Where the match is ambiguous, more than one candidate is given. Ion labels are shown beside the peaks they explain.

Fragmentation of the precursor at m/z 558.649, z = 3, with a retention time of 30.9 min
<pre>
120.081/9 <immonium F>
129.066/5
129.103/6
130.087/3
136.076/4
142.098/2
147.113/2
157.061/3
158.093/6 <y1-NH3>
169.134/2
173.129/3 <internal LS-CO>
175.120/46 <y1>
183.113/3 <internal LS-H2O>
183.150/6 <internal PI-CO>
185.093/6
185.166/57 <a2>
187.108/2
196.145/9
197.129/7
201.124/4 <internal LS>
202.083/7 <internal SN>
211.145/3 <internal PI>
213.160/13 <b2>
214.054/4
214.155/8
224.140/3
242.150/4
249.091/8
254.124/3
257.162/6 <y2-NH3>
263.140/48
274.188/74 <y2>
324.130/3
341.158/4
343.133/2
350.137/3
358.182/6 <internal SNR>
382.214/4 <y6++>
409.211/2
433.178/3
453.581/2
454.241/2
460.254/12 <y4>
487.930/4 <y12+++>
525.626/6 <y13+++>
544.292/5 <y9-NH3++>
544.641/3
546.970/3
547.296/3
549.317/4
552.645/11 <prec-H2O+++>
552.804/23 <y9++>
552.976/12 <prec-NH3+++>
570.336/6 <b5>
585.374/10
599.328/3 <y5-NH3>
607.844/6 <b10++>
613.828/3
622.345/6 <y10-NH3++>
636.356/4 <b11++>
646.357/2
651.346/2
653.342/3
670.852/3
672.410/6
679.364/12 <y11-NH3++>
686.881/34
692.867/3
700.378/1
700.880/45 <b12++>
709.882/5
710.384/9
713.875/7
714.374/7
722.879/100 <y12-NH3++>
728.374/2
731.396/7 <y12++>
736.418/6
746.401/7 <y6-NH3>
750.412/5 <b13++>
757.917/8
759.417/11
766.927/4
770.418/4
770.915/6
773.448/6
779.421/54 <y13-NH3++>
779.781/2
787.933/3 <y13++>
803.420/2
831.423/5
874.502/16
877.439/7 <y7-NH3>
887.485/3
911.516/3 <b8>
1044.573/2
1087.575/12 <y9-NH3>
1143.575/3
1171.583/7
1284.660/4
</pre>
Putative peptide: VLSNRPIMFRGEVR (confidence 99%)
Intensity explained: 64%; Bond coverage: 8 of 13; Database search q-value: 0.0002; From protein: Ras GTPase-activating protein-binding protein 1 (G3BP1, Q13283); Protein positions: 394-407; Neutral mass: 1672.925 Da; Order not fixed by the main ion series: S3-R5, P6-M8, F9-R10

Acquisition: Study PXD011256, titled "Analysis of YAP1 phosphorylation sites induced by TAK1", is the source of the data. The material is from Homo sapiens. Conditions of this sample: strain: HEK293T; material: cells; genotype: Flag-YAP with HA-TAK1 overexpression; extract: anti-Flag immunoprecipitate (YAP). Digestion protease: trypsin. Mass spectrometer: LTQ Orbitrap Elite. Fragmentation method: HCD.